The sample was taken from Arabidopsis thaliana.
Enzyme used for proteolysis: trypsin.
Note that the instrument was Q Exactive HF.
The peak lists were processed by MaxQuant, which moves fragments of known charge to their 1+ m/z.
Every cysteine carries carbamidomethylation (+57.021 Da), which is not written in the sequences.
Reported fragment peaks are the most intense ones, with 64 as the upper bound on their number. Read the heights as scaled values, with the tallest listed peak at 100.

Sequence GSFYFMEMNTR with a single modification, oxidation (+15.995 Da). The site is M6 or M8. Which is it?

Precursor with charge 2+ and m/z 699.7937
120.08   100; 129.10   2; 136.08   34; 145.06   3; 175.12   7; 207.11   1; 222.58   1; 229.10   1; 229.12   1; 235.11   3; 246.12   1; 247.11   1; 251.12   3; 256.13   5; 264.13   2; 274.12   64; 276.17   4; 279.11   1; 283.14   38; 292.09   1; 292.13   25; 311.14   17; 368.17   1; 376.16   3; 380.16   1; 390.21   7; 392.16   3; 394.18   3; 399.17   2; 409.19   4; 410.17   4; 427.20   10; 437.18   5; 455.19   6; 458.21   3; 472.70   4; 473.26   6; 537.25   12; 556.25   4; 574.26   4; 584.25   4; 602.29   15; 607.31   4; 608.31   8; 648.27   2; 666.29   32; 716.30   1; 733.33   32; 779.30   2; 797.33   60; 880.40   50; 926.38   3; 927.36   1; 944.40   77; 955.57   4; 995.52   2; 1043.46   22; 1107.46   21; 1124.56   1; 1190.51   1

site: M8 | peptide: GSFYFMEM[Oxidation]NTR. What is seen for y4 at 537.25 and y5 at 666.29 fits M8 and does not fit M6.

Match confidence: 0.99
Peak labels:
| m/z | ion |
|---|---|
| 175.12 | y1 |
| 276.17 | y2 |
| 390.21 | y3 |
| 537.25 | y4 |
| 666.29 | y5 |
| 797.33 | y6 |
| 399.17 | y6^2 |
| 944.40 | y7 |
| 472.70 | y7^2 |
| 1107.46 | y8 |
| 145.06 | b2 |
| 292.13 | b3 |
| 455.19 | b4 |
| 602.29 | y5-CH4SO |
| 648.27 | y5-H2O |
| 733.33 | y6-CH4SO |
| 880.40 | y7-CH4SO |
| 927.36 | y7-NH3 |
| 1043.46 | y8-CH4SO |
| 274.12 | b3-H2O |
| 437.18 | b4-H2O |
| 584.25 | b5-H2O |
| 264.13 | a3 |
| 427.20 | a4 |
| 207.11 | int SF-CO |
| 235.11 | int SF |
| 283.14 | int FY-CO |
| 311.14 | int FY |
| 458.21 | int FYF |
| 120.08 | imm(F) |
| 136.08 | imm(Y) |